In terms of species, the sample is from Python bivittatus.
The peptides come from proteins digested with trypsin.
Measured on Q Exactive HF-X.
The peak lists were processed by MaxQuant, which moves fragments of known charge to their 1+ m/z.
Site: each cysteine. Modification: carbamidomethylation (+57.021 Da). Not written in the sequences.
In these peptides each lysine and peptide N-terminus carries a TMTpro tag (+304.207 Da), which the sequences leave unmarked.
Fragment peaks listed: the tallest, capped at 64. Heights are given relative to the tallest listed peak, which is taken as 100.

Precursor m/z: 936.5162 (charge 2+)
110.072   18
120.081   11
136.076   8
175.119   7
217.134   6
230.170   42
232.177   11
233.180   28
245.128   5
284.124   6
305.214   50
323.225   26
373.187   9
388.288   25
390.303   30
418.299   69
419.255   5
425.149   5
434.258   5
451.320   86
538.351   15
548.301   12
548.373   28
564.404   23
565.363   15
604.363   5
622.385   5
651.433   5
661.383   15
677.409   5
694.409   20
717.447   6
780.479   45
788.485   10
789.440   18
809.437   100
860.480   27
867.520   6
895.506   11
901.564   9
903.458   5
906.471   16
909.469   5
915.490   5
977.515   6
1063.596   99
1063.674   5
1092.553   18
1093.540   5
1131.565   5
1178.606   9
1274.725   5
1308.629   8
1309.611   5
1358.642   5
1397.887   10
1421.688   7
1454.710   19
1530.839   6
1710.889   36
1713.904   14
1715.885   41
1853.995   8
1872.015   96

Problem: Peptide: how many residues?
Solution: Peptide length = 11 residues.

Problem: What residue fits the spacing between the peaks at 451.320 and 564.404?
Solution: Observed 113.084, residue mass 113.084, matched to leucine or isoleucine (L/I).

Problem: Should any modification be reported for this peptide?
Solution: No, there is none to report.

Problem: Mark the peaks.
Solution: 120.081 -> immonium F; 284.124 -> int(DPA); 305.214 -> tag ion; 390.303 -> a1; 418.299 -> b1; 451.320 -> y1; 564.404 -> y2; 565.363 -> b2; 694.409 -> b3; 780.479 -> y4; 809.437 -> b4; 895.506 -> y5; 1063.596 -> y7; 1092.553 -> b7; 1308.629 -> b9; 1872.015 -> prec

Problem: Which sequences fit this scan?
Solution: IFEDPADSELK [firm, 99%]

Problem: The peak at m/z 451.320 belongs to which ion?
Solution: The peak at m/z 451.320 is assigned to y1, which represents the last residue (K), charge 1+.